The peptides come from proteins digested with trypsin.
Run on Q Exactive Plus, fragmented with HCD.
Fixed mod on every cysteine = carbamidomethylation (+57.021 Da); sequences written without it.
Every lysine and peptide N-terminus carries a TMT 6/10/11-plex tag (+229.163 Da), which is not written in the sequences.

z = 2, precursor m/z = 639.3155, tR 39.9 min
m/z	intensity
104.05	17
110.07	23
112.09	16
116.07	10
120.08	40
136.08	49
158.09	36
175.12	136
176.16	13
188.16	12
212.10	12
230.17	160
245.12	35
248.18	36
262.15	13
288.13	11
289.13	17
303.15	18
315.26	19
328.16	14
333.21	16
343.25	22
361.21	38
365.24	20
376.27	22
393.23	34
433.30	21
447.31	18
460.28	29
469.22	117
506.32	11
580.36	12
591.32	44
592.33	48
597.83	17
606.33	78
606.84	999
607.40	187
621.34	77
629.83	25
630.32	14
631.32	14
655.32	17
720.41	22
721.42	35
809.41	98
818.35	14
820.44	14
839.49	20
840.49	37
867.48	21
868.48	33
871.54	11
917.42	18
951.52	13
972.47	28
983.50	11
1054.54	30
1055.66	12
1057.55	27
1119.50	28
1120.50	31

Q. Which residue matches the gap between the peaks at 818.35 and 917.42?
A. The residue mass of valine (V) is 99.07, which matches the gap of 99.07.

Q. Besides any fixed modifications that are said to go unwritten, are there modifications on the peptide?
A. Negative.

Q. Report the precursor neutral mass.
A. First m/z − 1.00728, then × 2: 1276.616 Da.

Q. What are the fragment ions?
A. imm(M) = 104.05, imm(R-NH3) = 112.09, imm(F) = 120.08, imm(Y) = 136.08, y1-NH3 = 158.09, y1 = 175.12, cleaved tag = 230.17, y2-NH3 = 289.13, a1 = 333.21, b1 = 361.21, b2 = 460.28, y3 = 469.22, b5 = 809.41, y6 = 818.35, y7 = 917.42, b6 = 972.47

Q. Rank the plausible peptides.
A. MVFSDYMR, high, 95%

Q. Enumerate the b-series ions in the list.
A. b1, b2, b5 and b6.

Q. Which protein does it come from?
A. Transketolase (tkt, A0A6P1ZK50), residues 439 to 446.

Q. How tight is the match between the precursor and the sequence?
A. The m/z should be 639.3146 in theory, so the error is +1.4 ppm.